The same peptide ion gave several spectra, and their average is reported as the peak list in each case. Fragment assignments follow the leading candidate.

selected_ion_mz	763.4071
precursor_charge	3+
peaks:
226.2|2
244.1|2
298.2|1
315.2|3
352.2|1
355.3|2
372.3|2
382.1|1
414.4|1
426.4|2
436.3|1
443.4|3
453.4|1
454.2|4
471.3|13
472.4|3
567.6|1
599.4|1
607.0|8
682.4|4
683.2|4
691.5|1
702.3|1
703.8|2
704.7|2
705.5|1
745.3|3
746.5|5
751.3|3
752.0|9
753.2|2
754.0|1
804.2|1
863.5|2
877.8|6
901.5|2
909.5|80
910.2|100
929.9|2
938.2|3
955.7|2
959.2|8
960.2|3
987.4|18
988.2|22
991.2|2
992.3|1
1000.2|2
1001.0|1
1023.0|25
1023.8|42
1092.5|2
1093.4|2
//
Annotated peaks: 909.5 -> y16^2, 607.0 -> y16^3, 959.2 -> y17^2 +V, 987.4 -> y18^2 +G, 1023.0 -> y19^2 +A, 682.4 -> y19^3, 315.2 -> b3 +NEA, 471.3 -> b5 +GV, 938.2 -> b17^2, 454.2 -> b5-NH3, 472.4 -> b5 M+1
Suggested sequence: NEAGVPM(+15.99)VNLLHNENIIPGIK
Match confidence: 90%
Modified residues: oxidation on M7
Organism: Plasmodium falciparum

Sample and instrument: Biological source: Plasmodium falciparum. Precursors were fragmented using CID. Expect fragment mass errors of up to 0.5 m/z.